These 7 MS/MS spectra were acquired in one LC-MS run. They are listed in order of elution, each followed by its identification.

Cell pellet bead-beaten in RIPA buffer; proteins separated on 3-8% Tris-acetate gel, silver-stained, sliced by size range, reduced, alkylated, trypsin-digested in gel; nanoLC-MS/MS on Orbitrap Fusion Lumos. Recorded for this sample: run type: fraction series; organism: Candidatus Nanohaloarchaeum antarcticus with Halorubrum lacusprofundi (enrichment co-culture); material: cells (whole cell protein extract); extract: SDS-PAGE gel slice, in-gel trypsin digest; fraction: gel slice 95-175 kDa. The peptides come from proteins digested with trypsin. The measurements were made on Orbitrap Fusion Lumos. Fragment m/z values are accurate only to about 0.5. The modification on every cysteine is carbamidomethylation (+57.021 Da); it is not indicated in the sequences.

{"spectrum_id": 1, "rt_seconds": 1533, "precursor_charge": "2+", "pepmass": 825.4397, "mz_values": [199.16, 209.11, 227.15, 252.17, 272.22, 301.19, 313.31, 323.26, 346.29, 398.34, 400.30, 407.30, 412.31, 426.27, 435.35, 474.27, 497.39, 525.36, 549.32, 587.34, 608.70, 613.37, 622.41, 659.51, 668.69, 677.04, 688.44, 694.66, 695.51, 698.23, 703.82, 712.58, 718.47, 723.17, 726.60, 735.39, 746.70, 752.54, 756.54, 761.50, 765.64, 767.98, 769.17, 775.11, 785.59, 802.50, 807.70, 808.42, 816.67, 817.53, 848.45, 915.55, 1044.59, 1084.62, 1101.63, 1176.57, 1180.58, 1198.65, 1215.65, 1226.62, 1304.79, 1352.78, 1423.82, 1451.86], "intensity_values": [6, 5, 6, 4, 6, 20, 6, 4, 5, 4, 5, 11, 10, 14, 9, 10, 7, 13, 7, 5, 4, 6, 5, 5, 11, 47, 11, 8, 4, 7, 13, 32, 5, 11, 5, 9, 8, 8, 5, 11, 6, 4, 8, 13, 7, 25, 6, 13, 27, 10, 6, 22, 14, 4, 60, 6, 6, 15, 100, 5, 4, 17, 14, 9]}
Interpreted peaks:
| m/z | ion |
|---|---|
| 199.16 | a2 |
| 209.11 | b2-H2O |
| 227.15 | b2 |
| 272.22 | y2-NH3 |
| 346.29 | y3 |
| 407.30 | a4 |
| 435.35 | b4 |
| 474.27 | y4 |
| 549.32 | b5 |
| 587.34 | y5 |
| 677.04 | y12++ |
| 688.44 | y6 |
| 712.58 | y13++ |
| 718.47 | b7-NH3 |
| 735.39 | b7 |
| 769.17 | y14++ |
| 785.59 | y7-NH3 |
| 802.50 | y7 |
| 816.67 | precursor-H2O++ |
| 848.45 | b8 |
| 915.55 | y8 |
| 1044.59 | y9 |
| 1084.62 | y10-NH3 |
| 1101.63 | y10 |
| 1176.57 | b11 |
| 1198.65 | y11-NH3 |
| 1215.65 | y11 |
| 1304.79 | b12 |
| 1352.78 | y12 |
| 1423.82 | y13 |
Sequences that fit:
  LLAHNGEINTIQGNR: very strong
Formula: C69H116N24O23; Matched intensity: 65%

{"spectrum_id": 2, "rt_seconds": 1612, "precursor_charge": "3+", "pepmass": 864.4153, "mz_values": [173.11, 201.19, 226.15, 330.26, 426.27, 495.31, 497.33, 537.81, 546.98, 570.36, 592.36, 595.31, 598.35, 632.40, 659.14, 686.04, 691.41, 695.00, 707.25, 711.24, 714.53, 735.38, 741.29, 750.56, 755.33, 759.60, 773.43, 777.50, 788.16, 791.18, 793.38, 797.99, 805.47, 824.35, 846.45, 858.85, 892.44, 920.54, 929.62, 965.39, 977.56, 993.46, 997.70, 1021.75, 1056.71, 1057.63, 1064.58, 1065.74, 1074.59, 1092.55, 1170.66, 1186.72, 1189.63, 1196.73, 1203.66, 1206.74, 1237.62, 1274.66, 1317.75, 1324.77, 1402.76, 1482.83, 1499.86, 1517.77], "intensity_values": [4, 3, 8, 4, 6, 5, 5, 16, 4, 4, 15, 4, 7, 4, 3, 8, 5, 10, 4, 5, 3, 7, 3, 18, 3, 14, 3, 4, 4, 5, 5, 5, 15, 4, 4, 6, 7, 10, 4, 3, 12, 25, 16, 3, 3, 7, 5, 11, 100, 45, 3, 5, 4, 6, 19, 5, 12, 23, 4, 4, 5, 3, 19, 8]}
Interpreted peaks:
| m/z | ion |
|---|---|
| 173.11 | a2 |
| 201.19 | b2 |
| 330.26 | b3 |
| 497.33 | b8++ |
| 537.81 | y10++ or b9-H2O++ |
| 546.98 | b9++ |
| 570.36 | a5 |
| 592.36 | y5 |
| 595.31 | b10++ |
| 598.35 | b5 |
| 686.04 | b12-H2O++ |
| 691.41 | y6 |
| 695.00 | b12++ |
| 735.38 | b6 |
| 750.56 | y14++ or b13-H2O++ |
| 759.60 | b13++ |
| 805.47 | y7 |
| 846.45 | b7-H2O |
| 920.54 | y8 |
| 977.56 | y9 |
| 993.46 | b8 |
| 997.70 | y18++ |
| 1064.58 | a9 |
| 1074.59 | y10 |
| 1092.55 | b9 |
| 1189.63 | b10 |
| 1203.66 | y11 |
| 1274.66 | y12 |
| 1317.75 | b11 |
| 1402.76 | y13 |
| 1482.83 | y14-NH3 |
| 1499.86 | y14 |
| 1517.77 | b13 |
Sequences that fit:
  TVEMHHEEVPKAEPGDNVGFNVR: very strong
Formula: C111H171N33O37S; Matched intensity: 75%

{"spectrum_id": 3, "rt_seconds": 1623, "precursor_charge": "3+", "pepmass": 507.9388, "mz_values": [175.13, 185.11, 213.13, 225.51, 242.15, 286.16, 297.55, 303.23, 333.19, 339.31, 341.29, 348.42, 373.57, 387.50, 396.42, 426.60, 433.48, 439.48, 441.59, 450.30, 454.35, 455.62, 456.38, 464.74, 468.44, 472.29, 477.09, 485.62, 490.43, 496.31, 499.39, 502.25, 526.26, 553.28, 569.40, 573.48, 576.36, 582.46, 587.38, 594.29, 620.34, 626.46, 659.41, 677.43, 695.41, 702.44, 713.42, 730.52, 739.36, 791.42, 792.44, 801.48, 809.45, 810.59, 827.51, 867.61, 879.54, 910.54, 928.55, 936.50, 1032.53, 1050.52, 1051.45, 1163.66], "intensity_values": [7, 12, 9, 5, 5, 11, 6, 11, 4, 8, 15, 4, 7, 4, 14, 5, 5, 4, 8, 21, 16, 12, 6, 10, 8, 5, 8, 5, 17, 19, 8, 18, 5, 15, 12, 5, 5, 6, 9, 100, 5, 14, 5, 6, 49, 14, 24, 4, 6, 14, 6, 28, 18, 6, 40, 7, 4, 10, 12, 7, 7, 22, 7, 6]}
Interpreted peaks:
| m/z | ion |
|---|---|
| 175.13 | y1 |
| 242.15 | b2 |
| 286.16 | y2-NH3 |
| 303.23 | y2 |
| 341.29 | b3 |
| 396.42 | y7-H2O++ |
| 450.30 | y3 |
| 454.35 | b4 |
| 464.74 | b9++ |
| 499.39 | b10-H2O++ |
| 502.25 | precursor-H2O+++ |
| 569.40 | b5 |
| 576.36 | y5-H2O |
| 582.46 | y11-H2O++ |
| 594.29 | y5 |
| 626.46 | b6 |
| 677.43 | y6-H2O |
| 695.41 | y6 |
| 713.42 | b7 |
| 791.42 | y7-H2O |
| 809.45 | y7 |
| 810.59 | y7 isotope |
| 827.51 | b8 |
| 910.54 | b9-H2O |
| 928.55 | b9 |
| 936.50 | y9-NH3 |
| 1050.52 | y10-H2O |
Sequences that fit:
  KLVIDGSNTSGFQR: very strong
Formula: C65H108N20O22; Matched intensity: 62%

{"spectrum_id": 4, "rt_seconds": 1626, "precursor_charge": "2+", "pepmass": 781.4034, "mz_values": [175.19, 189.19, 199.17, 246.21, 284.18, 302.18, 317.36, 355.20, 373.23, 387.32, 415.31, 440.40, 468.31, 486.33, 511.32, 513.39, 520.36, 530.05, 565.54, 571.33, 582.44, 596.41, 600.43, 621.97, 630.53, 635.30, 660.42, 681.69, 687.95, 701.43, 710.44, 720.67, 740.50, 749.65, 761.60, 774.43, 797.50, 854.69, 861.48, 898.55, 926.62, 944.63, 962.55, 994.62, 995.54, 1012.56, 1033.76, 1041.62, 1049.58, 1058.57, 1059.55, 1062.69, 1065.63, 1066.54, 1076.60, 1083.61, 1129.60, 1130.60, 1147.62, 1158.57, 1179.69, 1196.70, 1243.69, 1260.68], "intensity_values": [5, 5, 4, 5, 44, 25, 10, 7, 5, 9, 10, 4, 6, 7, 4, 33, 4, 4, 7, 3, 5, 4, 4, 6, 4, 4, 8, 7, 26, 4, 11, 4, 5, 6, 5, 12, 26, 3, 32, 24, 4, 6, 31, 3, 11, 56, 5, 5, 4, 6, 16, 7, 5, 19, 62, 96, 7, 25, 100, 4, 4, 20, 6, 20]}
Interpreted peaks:
| m/z | ion |
|---|---|
| 175.19 | y1 |
| 189.19 | b2 |
| 246.21 | y2 |
| 284.18 | b3-H2O |
| 302.18 | b3 |
| 317.36 | y3 |
| 387.32 | a4 |
| 415.31 | b4 |
| 468.31 | b5-H2O |
| 486.33 | b5 |
| 513.39 | y5 |
| 582.44 | b6-H2O |
| 600.43 | b6 |
| 660.42 | y6 |
| 701.43 | b7 |
| 774.43 | y7 |
| 861.48 | y8 |
| 944.63 | y9-H2O |
| 962.55 | y9 |
| 1049.58 | b10 |
| 1058.57 | y10-H2O |
| 1059.55 | y10-NH3 |
| 1076.60 | y10 |
| 1130.60 | y11-NH3 |
| 1147.62 | y11 |
| 1243.69 | y12-NH3 |
| 1260.68 | y12 |
Sequences that fit:
  TSLIANTSNM(+15.99)PVAAR: very strong
Formula: C64H112N20O23S; Matched intensity: 54%

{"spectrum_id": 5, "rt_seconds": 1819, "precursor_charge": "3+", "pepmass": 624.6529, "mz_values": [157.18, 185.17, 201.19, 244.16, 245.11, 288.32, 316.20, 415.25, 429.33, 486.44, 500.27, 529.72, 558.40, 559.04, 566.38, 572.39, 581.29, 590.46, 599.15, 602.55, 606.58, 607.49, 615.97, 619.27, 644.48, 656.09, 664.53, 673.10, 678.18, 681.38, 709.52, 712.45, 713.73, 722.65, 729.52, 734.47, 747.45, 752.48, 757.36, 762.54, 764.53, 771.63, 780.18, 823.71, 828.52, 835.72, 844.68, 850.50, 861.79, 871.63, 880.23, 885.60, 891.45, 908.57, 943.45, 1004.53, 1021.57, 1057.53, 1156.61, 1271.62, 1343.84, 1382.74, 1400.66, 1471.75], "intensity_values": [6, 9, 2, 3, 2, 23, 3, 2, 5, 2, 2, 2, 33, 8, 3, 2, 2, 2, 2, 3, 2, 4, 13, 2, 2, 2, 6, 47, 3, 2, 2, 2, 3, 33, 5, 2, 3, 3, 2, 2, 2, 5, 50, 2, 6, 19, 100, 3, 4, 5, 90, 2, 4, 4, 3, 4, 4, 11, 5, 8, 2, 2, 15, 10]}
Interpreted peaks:
| m/z | ion |
|---|---|
| 185.17 | b2 |
| 288.32 | y2 |
| 429.33 | b4 |
| 486.44 | y8++ |
| 558.40 | y10++ |
| 572.39 | b11++ |
| 615.97 | y11++ |
| 673.10 | y12++ |
| 722.65 | y13++ |
| 729.52 | y6 |
| 757.36 | b7 |
| 780.18 | y14++ |
| 835.72 | y15-H2O++ |
| 844.68 | y15++ |
| 880.23 | y16++ |
Sequences that fit:
  IAEDVNDGSIEGIRDLR: very strong
Formula: C77H130N24O30; Matched intensity: 70%

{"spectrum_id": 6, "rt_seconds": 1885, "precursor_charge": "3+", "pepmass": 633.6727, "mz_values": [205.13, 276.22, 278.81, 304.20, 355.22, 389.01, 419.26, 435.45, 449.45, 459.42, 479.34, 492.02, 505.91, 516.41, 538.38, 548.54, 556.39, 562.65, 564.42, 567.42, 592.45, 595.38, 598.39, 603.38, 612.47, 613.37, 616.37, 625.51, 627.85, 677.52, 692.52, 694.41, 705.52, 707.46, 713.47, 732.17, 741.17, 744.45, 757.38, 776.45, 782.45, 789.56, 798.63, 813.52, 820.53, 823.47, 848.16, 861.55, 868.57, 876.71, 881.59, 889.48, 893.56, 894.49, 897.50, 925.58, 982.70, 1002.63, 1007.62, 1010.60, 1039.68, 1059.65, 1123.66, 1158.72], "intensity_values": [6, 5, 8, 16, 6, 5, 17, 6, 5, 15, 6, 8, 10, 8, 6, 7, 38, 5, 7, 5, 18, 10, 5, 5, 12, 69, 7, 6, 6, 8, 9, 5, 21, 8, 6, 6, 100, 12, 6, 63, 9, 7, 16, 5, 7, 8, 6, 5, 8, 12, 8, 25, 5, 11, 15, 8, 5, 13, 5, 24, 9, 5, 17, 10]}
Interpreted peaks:
| m/z | ion |
|---|---|
| 205.13 | b2 |
| 276.22 | a3 |
| 278.81 | y6++ |
| 304.20 | b3 |
| 419.26 | b4 |
| 449.45 | b9++ |
| 459.42 | y5 |
| 505.91 | b10++ |
| 516.41 | b5 |
| 538.38 | y6-H2O |
| 556.39 | y6 |
| 595.38 | y7-H2O or b6-H2O |
| 613.37 | y7 or b6 |
| 692.52 | y14++ |
| 713.47 | a7 |
| 741.17 | y15++ |
| 776.45 | y8 |
| 798.63 | y16++ |
| 848.16 | y17++ |
| 876.71 | y18++ |
| 889.48 | y9 |
| 897.50 | b9 |
| 1002.63 | y10 |
| 1010.60 | b10 |
| 1123.66 | b11 |
| 1158.72 | y12 |
Sequences that fit:
  M(+15.99)GVDPPKGVLLYGPPGTGK: very strong
Formula: C86H139N21O25S; Matched intensity: 65%

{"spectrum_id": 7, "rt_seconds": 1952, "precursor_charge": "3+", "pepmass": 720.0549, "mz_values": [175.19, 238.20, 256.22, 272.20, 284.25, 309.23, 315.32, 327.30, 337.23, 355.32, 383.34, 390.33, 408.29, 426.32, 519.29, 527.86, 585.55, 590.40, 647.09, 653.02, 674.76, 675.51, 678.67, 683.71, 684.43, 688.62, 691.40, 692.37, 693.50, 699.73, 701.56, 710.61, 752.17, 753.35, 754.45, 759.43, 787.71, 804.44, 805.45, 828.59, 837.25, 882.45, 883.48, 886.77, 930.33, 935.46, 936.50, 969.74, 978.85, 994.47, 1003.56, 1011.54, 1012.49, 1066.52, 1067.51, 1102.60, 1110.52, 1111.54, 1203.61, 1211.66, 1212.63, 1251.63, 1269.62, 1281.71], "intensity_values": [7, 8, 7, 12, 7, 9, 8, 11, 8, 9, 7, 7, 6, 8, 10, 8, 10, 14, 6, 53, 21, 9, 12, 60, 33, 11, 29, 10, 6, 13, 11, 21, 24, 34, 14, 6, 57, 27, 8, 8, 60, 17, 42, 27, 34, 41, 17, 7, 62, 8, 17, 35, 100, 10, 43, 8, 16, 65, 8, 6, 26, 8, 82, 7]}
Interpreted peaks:
| m/z | ion |
|---|---|
| 175.19 | a2 |
| 272.20 | a3 |
| 315.32 | y3 |
| 426.32 | y4-NH3 |
| 527.86 | y10++ |
| 653.02 | y19+++ |
| 678.67 | y13++ |
| 752.17 | y14++ |
| 787.71 | y15++ |
| 837.25 | y16++ |
| 886.77 | y17++ |
| 930.33 | y18++ |
| 969.74 | y19-H2O++ |
| 978.85 | y19++ |
Sequences that fit:
  TTPSVVAFADDGERLVGKPAK: strong
Formula: C95H156N26O31; Matched intensity: 28%